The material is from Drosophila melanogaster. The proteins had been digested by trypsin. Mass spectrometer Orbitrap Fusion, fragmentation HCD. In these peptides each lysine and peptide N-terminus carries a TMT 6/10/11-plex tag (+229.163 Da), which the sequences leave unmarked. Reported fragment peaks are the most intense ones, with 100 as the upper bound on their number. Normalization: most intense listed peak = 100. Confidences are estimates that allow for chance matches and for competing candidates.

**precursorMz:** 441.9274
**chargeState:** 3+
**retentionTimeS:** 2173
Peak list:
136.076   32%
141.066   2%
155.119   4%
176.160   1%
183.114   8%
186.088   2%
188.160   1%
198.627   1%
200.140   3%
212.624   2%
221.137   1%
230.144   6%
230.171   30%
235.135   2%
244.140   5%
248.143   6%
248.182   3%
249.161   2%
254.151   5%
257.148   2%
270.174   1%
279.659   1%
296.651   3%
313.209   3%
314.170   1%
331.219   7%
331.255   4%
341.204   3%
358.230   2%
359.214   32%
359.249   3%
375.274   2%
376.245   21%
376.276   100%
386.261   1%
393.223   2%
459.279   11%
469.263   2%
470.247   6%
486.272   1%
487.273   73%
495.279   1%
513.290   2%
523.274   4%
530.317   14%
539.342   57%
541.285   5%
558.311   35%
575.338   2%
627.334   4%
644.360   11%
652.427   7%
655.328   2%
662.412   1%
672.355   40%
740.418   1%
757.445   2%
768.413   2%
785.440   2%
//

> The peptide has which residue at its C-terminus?
Lysine (K).

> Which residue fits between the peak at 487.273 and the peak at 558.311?
The two peaks differ by 71.038; this matches alanine (A), residue mass 71.037.

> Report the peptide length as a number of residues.
Its length is 7 residues.

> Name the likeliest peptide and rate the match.
  EQANLYK - 0.99

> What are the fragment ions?
| m/z | ion |
|---|---|
| 376.276 | y1+ |
| 539.342 | y2+ |
| 270.174 | y2++ |
| 652.427 | y3+ |
| 359.214 | b1+ |
| 487.273 | b2+ |
| 558.311 | b3+ |
| 672.355 | b4+ |
| 785.440 | b5+ |
| 359.249 | y1-NH3+ |
| 469.263 | b2-H2O+ |
| 470.247 | b2-NH3+ |
| 541.285 | b3-NH3+ |
| 655.328 | b4-NH3+ |
| 768.413 | b5-NH3+ |
| 331.219 | a1+ |
| 459.279 | a2+ |
| 530.317 | a3+ |
| 644.360 | a4+ |
| 757.445 | a5+ |
| 186.088 | int(AN) |
| 136.076 | Imm-Y |
| 230.171 | tag ion |

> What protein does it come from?
2-oxoglutarate dehydrogenase, mitochondrial (Ogdh1, A8JNU6), residues 935 to 941.